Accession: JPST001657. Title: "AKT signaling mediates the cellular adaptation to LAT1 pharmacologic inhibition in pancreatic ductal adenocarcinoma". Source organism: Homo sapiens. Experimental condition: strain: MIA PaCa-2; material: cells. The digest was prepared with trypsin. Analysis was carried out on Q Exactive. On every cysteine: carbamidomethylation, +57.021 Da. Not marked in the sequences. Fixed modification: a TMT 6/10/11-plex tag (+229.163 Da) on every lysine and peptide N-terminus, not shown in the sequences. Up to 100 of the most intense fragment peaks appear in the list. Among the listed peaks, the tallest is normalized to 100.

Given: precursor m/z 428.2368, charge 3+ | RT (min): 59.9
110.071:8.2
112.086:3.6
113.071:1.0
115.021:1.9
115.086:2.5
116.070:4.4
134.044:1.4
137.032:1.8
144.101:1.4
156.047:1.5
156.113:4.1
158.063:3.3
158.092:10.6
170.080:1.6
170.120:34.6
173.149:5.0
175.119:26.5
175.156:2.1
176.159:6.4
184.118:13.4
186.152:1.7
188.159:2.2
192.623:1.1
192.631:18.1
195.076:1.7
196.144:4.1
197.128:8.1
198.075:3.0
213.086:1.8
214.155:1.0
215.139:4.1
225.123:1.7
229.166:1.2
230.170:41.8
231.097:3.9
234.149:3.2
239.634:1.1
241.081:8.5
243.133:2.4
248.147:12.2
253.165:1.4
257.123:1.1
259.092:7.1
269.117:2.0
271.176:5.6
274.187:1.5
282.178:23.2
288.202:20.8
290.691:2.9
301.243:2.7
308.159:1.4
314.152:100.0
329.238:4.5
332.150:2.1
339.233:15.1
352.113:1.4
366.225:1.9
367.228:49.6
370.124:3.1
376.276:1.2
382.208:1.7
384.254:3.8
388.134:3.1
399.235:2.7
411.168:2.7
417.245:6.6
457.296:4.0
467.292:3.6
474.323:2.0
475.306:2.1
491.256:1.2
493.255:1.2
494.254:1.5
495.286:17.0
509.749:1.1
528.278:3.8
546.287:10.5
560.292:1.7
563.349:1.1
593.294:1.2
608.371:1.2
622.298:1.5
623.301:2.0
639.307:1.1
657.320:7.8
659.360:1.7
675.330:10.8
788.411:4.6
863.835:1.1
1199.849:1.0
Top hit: HQLEEELR
Assignment confidence: confident
Close rivals: n/a
Calculated monoisotopic mass: 1281.6880 Da
Matched intensity: 46%
Backbone bonds with an ion: 7 of 7
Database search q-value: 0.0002
Protein: Targeting protein for Xklp2 (TPX2, Q9ULW0)
Organism: Homo sapiens
Annotated peaks:
b(1)	367.228
whole tag	230.170
y(1)	175.119
y(2)	288.202
b(2)	495.286
a(1)	339.233
b(1)^2+	184.118
b(2)^2+	248.147
y(5)	675.330
y(1)-17	158.092
y(4)	546.287
H immonium	110.071
y(5)-18	657.320
y(3)	417.245
y(2)-17	271.176
y(6)	788.411
y(4)-18	528.278
R-17 immonium	112.086
a(2)	467.292
internal EEE	388.134
internal EEE-18	370.124
y(3)-18	399.235
b(3)	608.371
b(2)-17^2+	239.634